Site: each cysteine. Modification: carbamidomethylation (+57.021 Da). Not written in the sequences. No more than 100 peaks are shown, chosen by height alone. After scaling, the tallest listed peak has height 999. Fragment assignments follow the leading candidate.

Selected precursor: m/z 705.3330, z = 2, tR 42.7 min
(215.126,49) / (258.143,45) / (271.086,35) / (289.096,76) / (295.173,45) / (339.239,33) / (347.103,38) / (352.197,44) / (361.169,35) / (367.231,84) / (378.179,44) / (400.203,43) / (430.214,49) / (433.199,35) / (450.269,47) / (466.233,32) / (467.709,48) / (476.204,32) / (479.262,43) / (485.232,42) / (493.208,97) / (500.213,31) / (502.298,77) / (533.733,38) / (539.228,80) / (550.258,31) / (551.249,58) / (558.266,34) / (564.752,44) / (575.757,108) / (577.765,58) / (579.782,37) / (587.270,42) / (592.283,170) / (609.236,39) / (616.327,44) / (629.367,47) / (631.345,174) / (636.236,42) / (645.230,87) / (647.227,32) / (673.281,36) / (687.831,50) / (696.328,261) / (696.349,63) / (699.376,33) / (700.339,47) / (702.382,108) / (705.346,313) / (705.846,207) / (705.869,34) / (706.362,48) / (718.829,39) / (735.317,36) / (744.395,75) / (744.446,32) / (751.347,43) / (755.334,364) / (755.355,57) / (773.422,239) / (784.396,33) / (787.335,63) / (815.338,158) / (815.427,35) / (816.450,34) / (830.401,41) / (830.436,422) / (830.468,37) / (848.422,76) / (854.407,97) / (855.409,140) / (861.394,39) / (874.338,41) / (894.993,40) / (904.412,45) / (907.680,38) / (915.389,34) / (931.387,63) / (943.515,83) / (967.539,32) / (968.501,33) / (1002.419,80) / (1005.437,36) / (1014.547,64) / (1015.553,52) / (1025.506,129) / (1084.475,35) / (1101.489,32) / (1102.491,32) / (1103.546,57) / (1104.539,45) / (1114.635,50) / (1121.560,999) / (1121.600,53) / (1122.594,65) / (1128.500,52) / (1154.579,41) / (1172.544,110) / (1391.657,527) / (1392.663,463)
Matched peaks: 1121.560 -> y10, 755.334 -> y6, 696.328 -> prec-H2O 2+, 592.283 -> y5, 493.208 -> y4, 854.407 -> y7, 367.231 -> int(PGLV), 539.228 -> b5-NH3, 289.096 -> b2, 1103.546 -> y10-H2O, 629.367 -> int(PGLVYV), 378.179 -> y3, 347.103 -> int(DAC), 271.086 -> b2-H2O
Peptide: CQPGLVYVDACK
Conf.: high
Mass error: +2.5 ppm; Intensity explained: 28%; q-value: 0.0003; Order taken from the database: C1-Q2, P3-L5, A10-K12

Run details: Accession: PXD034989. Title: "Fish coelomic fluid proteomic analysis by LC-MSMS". Digested with trypsin. The experiment used timsTOF Pro as its mass spectrometer.